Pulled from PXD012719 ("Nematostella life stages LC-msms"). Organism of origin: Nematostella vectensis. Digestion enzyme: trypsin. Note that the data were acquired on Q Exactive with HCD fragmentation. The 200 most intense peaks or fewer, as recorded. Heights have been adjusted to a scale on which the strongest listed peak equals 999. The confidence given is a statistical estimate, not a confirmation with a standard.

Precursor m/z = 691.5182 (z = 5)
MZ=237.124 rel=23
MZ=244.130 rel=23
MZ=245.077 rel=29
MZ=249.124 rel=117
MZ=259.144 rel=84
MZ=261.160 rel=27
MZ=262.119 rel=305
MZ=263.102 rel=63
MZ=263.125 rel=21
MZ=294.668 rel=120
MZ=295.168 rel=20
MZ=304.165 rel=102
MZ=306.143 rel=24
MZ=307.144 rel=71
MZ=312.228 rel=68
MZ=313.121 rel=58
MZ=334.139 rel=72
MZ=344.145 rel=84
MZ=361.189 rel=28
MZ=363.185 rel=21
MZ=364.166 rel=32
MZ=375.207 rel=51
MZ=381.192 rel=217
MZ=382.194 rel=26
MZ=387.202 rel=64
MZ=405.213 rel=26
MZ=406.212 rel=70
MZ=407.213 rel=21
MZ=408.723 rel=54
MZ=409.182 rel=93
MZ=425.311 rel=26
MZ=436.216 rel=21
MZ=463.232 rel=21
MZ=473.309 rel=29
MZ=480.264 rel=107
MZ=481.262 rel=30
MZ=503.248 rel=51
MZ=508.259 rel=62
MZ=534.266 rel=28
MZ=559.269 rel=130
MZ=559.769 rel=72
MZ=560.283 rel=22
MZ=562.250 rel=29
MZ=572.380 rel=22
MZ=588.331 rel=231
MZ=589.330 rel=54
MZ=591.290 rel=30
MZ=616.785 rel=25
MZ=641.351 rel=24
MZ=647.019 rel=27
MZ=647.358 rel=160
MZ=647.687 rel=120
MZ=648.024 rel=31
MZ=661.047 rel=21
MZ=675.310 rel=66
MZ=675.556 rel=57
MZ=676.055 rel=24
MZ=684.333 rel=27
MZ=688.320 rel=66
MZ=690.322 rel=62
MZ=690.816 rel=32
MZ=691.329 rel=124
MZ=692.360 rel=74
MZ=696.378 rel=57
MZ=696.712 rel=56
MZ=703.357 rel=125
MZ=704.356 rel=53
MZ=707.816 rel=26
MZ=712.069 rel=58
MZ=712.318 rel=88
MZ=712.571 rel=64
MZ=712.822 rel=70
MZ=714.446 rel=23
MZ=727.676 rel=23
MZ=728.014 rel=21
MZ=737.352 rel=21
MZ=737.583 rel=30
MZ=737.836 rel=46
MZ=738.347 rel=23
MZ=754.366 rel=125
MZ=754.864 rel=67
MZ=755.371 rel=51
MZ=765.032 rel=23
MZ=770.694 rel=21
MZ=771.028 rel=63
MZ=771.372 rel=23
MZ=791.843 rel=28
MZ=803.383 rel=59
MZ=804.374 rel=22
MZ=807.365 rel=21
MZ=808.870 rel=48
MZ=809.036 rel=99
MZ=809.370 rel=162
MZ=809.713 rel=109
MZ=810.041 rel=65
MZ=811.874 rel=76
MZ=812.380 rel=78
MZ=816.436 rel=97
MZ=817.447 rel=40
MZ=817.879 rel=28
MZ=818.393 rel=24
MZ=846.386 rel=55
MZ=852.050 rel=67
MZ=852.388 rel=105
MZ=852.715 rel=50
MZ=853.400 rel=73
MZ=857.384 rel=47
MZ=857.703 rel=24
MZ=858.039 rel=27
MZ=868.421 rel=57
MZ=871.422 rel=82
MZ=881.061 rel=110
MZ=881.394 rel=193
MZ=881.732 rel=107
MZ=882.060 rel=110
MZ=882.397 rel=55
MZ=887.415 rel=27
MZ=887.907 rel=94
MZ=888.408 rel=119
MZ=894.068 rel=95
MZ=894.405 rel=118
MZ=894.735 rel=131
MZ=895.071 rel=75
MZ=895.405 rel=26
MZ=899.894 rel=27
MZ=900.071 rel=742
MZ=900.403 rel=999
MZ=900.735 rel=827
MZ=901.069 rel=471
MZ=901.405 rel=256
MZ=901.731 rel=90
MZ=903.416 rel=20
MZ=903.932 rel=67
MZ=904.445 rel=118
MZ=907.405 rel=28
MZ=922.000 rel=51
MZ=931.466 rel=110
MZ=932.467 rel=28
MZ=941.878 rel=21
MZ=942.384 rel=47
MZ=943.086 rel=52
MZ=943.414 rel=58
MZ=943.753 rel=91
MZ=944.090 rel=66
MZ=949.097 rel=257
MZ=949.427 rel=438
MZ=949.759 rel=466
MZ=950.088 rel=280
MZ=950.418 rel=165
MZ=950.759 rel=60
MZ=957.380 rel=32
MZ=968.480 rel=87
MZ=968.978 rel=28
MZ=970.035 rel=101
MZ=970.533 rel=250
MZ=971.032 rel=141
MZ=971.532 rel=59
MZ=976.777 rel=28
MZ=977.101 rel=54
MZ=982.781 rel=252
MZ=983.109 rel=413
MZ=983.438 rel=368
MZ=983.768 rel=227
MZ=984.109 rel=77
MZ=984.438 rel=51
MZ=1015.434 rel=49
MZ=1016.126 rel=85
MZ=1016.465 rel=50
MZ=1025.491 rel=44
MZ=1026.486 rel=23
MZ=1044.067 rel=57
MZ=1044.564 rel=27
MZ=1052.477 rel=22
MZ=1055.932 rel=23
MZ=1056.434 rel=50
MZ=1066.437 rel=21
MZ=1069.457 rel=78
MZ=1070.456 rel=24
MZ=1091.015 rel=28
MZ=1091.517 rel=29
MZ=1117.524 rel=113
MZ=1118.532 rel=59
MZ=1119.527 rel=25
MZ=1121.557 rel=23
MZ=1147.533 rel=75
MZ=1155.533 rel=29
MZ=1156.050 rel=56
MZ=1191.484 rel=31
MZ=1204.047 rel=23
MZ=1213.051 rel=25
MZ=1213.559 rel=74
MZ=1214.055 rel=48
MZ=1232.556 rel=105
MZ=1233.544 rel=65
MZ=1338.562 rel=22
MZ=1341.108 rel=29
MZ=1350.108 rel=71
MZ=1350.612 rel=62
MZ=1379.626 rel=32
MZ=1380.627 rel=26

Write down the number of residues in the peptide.
Peptide length = 31 residues.

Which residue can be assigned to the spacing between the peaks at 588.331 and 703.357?
The spacing of 115.026 matches aspartate (D), whose residue mass is 115.027.

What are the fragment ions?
[(900.403, "y24^3 M+1"), (900.735, "y24^3 M+2"), (900.071, "y24^3"), (901.069, "y24^3 M+3"), (949.759, "y25^3 M+2"), (949.427, "y25^3 M+1"), (983.109, "y26^3 M+1"), (983.438, "y26^3 M+2"), (262.119, "b3"), (950.088, "y25^3 M+3"), (949.097, "y25^3"), (982.781, "y26^3"), (588.331, "y5"), (983.768, "y26^3 M+3"), (381.192, "a4"), (881.394, "y23^3 M+1"), (809.370, "y21^3 M+1"), (559.269, "y10^2"), (703.357, "y6"), (754.366, "y13^2"), (294.668, "y5^2"), (249.124, "int TF"), (1117.524, "y10"), (882.060, "y23^3 M+3"), (931.466, "y8"), (881.061, "y23^3"), (480.264, "a5"), (881.732, "y23^3 M+2"), (852.388, "y22^3 M+1"), (1232.556, "y11"), (304.165, "int GFV"), (809.036, "y21^3"), (816.436, "y7"), (409.182, "b4"), (344.145, "int DLD"), (812.380, "y14^2 M+1"), (811.874, "y14^2"), (559.769, "y10^2 M+1"), (903.932, "y16^2"), (852.050, "y22^3"), (754.864, "y13^2 M+1"), (263.102, "int FD"), (508.259, "b5"), (1118.532, "y10 M+1"), (868.421, "y15^2"), (589.330, "y5 M+1"), (408.723, "y7^2"), (704.356, "y6 M+1"), (375.207, "y3"), (755.371, "y13^2 M+2"), (503.248, "y13^3"), (852.715, "y22^3 M+2"), (1025.491, "y18^2"), (1379.626, "y12"), (591.290, "b6-18"), (245.077, "int ED"), (1341.108, "y24-17^2"), (1155.533, "y20^2"), (1091.517, "y19^2 M+1"), (932.467, "y8 M+1"), (907.405, "b17-18^2"), (1091.015, "y19^2"), (1380.627, "y12 M+1"), (382.194, "a4 M+1"), (405.213, "int GFVT"), (1119.527, "y10 M+2"), (1213.051, "y21^2"), (616.785, "y11^2"), (306.143, "int TFG"), (1204.047, "y21-18^2"), (738.347, "b7-18"), (727.676, "y19^3"), (244.130, "int DK"), (770.694, "y20^3"), (728.014, "y19^3 M+1"), (295.168, "y5^2 M+1")]

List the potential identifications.
* GFGFVTFGSEDEMDKAIDKFDGEDLDGRPMK [0.99]

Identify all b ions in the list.
b3, b4 and b5.

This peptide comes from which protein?
RRM domain-containing protein (NEMVEDRAFT_v1g246169, A7SMA3), residues 153 to 183.

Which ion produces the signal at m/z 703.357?
The signal at m/z 703.357 is annotated y6: the last 6 residues (DGRPMK), charge 1+.